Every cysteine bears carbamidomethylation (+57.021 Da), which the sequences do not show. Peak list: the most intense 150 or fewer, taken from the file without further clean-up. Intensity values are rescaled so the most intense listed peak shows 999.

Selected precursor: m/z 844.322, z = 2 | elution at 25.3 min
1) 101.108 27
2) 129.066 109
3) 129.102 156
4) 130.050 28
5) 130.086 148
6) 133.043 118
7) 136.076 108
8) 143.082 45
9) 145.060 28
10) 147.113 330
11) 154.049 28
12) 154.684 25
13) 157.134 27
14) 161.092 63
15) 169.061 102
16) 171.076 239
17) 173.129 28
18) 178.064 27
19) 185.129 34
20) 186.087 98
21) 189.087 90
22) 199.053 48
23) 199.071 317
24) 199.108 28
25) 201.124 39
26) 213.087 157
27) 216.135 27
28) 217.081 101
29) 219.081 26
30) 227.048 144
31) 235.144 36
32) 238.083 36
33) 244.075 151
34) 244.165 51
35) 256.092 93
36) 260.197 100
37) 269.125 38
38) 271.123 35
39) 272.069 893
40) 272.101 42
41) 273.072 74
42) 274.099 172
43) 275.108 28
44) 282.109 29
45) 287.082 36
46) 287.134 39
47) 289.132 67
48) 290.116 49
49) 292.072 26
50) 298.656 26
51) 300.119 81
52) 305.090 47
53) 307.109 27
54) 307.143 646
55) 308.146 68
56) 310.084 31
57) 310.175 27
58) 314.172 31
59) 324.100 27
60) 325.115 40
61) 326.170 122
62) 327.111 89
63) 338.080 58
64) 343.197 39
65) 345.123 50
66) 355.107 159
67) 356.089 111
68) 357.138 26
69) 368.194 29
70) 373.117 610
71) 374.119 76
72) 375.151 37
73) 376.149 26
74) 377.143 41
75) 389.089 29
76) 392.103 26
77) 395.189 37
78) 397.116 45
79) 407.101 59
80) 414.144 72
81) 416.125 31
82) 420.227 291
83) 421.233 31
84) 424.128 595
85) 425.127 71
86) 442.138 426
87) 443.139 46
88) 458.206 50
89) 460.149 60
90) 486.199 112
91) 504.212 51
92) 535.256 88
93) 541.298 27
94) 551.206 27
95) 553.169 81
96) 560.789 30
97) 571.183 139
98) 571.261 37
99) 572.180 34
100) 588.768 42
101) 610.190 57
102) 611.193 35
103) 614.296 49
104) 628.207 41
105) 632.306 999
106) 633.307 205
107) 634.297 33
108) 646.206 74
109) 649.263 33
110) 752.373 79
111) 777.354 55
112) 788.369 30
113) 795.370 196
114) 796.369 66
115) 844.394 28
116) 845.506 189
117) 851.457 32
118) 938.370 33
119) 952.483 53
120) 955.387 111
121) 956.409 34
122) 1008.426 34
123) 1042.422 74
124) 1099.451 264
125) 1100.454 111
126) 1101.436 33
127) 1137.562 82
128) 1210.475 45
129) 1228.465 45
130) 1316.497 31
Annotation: immonium K = 101.108 | y1-18 = 129.102 | y1-17 = 130.086 | a1 = 133.043 | immonium Y = 136.076 | internal GS = 145.060 | y1 = 147.113 | internal TS-28 = 161.092 | internal TS-18 = 171.076 | internal TS = 189.087 | internal SE-18 = 199.071 | internal Q(-nh3)T = 213.087 | internal SE = 217.081 | a2 = 244.075 | b2 = 272.069 | b2 13C = 273.072 | internal Q(-nh3)TS-18 = 282.109 | internal GSC-18 = 287.082 | y2-18 = 289.132 | y2-17 = 290.116 | internal Q(-nh3)TS = 300.119 | internal GSC = 305.090 | y2 = 307.143 | y2 13C = 308.146 | internal CY = 324.100 | internal PDL = 326.170 | a3 = 345.123 | b3-18 = 355.107 | b3-17 = 356.089 | b3 = 373.117 | b3 13C = 374.119 | internal TSEG = 375.151 | internal YPD = 376.149 | y3 = 420.227 | y3 13C = 421.233 | b4-18 = 442.138 | b4-18 13C = 443.139 | b4 = 460.149 | internal PDLC = 486.199 | y4 = 535.256 | b5-18 = 571.183 | y5-18 = 614.296 | b6-18 = 628.207 | y5 = 632.306 | y5 13C = 633.307 | y11-18^2 = 649.263 | y6-18 = 777.354 | y6 = 795.370 | y6 13C = 796.369 | y7-17 = 938.370 | y8 = 1042.422 | y9 = 1099.451 | y9 13C = 1100.454 | y10-18 = 1210.475
Candidate: CQ(-nh3)TSEGSCYPDLCK
Match confidence: 0.75
Could also be: something else (prob. 0.25)
Neutral mass: 1686.629 Da

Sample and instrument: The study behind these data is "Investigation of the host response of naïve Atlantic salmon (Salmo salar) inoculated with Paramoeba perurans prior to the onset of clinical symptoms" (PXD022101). The sample under study is from Salmo salar. Sample details: material: blood serum. For digestion, trypsin was used. Spectra were recorded on Q Exactive using HCD fragmentation.